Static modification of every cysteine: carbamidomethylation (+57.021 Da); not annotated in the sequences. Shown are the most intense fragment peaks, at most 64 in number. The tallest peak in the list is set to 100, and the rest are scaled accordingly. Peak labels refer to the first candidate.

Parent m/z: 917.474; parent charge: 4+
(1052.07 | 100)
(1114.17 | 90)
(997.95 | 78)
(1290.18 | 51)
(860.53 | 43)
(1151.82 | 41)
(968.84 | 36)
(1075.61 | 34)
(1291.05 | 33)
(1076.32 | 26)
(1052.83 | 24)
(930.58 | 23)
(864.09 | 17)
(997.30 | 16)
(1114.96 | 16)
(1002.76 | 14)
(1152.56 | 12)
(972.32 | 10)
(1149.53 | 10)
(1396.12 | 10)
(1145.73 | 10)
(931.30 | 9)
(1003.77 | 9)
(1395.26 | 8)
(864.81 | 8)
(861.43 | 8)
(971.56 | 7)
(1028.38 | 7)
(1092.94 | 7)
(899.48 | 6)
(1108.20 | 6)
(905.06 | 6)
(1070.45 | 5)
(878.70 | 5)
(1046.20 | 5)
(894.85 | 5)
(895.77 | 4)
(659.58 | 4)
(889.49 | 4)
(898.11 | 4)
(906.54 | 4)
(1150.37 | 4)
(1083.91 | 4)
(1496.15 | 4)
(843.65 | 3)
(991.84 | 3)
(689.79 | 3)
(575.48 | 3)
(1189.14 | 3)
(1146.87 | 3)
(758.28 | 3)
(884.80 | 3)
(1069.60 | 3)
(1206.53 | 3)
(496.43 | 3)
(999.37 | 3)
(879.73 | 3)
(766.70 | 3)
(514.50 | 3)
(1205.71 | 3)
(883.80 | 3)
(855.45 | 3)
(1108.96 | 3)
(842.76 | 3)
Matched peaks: 575.48 [y5], 906.54 [y8], 972.32 [y17^2+], 1149.53 [y20^2+], 1290.18 [y23^2+], 1395.26 [y25^2+], 930.58 [y25^3+], 968.84 [y26^3+], 997.95 [y27^3+], 1052.07 [y28^3+], 1075.61 [y29^3+], 1114.17 [y30^3+], 1151.82 [y31^3+], 860.53 [y23^3+ or b8-H2O]
ID: LTIDAYSNPIPAILEIPSKDHPYDPSQ[Deamidated]DSILSR [0.55] / LTIDAYSNPIPAILEIPSKDHPYDPSQDSILSR isolated at M+1 [0.20]
The 1 Da shift has two readings: isotope or deamidation.
Measured neutral mass: 3665.867 Da

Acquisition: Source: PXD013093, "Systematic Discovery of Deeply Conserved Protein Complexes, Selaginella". The origin of the sample is Selaginella moellendorffii. Sample conditions: run type: fraction series; material: green tissue; extract: native protein extract, size exclusion chromatography; fraction: SEC fraction 30. The proteins had been digested by trypsin. Spectrometer: Orbitrap Fusion Lumos. MS2 resolution: low (0.5 m/z tolerance).